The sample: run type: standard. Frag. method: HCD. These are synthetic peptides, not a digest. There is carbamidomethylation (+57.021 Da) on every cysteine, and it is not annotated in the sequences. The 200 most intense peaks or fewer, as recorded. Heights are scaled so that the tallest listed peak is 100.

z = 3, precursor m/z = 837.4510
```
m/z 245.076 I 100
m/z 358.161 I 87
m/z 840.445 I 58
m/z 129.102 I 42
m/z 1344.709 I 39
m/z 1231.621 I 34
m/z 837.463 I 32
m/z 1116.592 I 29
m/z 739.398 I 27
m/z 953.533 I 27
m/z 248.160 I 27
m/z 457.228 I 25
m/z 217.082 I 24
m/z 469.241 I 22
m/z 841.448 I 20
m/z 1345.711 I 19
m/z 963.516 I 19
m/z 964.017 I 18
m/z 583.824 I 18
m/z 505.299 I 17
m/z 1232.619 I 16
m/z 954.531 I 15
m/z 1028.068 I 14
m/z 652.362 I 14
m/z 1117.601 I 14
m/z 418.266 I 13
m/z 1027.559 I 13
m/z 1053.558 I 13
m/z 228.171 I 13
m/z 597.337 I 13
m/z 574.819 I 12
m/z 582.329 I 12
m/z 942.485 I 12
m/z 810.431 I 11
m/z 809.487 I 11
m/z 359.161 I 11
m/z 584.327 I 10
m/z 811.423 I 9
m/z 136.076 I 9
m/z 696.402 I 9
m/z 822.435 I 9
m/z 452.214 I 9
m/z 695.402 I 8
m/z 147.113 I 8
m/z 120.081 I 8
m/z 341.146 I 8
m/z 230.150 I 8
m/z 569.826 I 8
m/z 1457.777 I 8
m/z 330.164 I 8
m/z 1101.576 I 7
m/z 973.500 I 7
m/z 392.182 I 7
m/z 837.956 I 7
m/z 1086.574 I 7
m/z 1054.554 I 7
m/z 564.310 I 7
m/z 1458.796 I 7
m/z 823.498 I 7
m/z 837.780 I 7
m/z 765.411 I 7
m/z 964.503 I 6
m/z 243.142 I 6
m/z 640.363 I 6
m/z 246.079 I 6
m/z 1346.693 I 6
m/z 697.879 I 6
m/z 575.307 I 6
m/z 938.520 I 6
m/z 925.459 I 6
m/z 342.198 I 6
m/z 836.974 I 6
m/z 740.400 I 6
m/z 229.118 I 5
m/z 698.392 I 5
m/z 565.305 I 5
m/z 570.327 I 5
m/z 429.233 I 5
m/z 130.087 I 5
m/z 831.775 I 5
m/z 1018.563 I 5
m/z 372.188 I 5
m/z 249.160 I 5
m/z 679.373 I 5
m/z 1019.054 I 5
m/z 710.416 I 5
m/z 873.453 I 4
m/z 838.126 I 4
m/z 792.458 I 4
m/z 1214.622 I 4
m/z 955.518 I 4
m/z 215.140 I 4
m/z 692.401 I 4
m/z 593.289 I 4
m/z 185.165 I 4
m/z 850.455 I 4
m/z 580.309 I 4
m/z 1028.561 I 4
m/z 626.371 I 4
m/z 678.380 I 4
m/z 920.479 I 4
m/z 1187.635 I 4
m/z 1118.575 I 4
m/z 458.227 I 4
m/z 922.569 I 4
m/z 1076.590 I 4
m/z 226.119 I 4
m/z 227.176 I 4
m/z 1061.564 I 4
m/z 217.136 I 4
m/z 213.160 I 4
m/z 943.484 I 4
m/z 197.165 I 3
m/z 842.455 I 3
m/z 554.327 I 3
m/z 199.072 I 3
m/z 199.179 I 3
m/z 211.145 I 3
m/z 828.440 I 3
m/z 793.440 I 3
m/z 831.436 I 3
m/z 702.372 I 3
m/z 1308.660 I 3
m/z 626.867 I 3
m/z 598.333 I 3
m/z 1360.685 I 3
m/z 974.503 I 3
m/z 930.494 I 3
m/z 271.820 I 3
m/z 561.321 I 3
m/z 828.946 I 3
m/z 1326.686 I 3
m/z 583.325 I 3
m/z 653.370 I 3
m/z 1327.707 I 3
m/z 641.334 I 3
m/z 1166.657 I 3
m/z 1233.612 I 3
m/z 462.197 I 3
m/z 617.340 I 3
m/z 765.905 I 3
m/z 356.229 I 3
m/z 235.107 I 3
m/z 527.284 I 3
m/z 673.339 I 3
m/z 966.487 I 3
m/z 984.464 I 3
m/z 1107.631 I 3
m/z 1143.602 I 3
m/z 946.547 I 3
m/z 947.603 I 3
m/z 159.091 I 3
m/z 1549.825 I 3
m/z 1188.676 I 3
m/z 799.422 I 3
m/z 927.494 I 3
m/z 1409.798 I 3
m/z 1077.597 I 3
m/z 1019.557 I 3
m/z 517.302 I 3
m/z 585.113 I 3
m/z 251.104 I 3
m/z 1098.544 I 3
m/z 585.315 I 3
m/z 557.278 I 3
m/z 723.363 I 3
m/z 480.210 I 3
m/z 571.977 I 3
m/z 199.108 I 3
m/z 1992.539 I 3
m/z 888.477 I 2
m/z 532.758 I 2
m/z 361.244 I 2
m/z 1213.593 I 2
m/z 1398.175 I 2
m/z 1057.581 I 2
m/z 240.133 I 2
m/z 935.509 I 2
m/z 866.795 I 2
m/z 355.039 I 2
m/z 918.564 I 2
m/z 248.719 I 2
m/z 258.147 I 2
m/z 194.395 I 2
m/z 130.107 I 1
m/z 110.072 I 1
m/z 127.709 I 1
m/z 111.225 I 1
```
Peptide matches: {"DELVKPENKILDYLTSFSGITK": 0.99}
Monoisotopic mass: 2509.3316 Da
Precursor mass error: -0.2 ppm
Neutral mass: 2509.331 Da
Ion assignments: y1 +K at 147.113, y2 +T at 248.160, y3 +I at 361.244, y4 +G at 418.266, y5 +S at 505.299, y6 +F at 652.362, y7 +S at 739.398, y8 +T at 840.445, y9 +L at 953.533, y10 +Y at 1116.592, y11 +D at 1231.621, y12 +L at 1344.709, y13 +I at 1457.777, y14^2+ +K at 793.440, y15^2+ +N at 850.455, y17^2+ +PE at 963.516, y18^2+ +K at 1027.559, b2 +DE at 245.076, b3 +L at 358.161, b4 +V at 457.228, b5 +K at 585.315, b7 +PE at 811.423, b8 +N at 925.459, b9 +K at 1053.558, b9^2+ at 527.284, b10^2+ +I at 583.824, b11^2+ +L at 640.363, b12^2+ +D at 697.879, y1-H2O at 129.102, y1-NH3 at 130.087, y2-H2O at 230.150, y8-H2O at 822.435, y9-H2O at 935.509, y11-H2O at 1213.593, y12-H2O at 1326.686, y18-H2O^2+ at 1018.563, b10-H2O^2+ at 574.819, b10-NH3^2+ at 575.307, a2 at 217.082, a3 at 330.164, a4 at 429.233, parent-H2O^3+ at 831.436, internal-LV-CO at 185.165, internal-IL-CO at 199.179, internal-LV at 213.160, internal-LT at 215.140, internal-IL at 227.176, internal-VK at 228.171, internal-LD at 229.118, internal-SF at 235.107, internal-SGI-H2O at 240.133, internal-SGI at 258.147, internal-PEN at 341.146, internal-NKI at 356.229, internal-ENK at 372.188, internal-LDY at 392.182, internal-KPEN at 469.241, F immonium at 120.081, Y immonium at 136.076, y1-H2O isotope at 130.107, b2 isotope at 246.079, b3 isotope at 359.161, b10^2+ isotope at 584.327, y6 isotope at 653.370, y7 isotope at 740.400, parent-H2O^3+ isotope at 831.775, y8 isotope at 841.448, y8 2nd isotope at 842.455, y9 isotope at 954.531, y17^2+ isotope at 964.017, y18^2+ isotope at 1028.068, y18^2+ 2nd isotope at 1028.561, b9 isotope at 1054.554, y10 isotope at 1117.601, y11 isotope at 1232.619, y11 2nd isotope at 1233.612, y12 isotope at 1345.711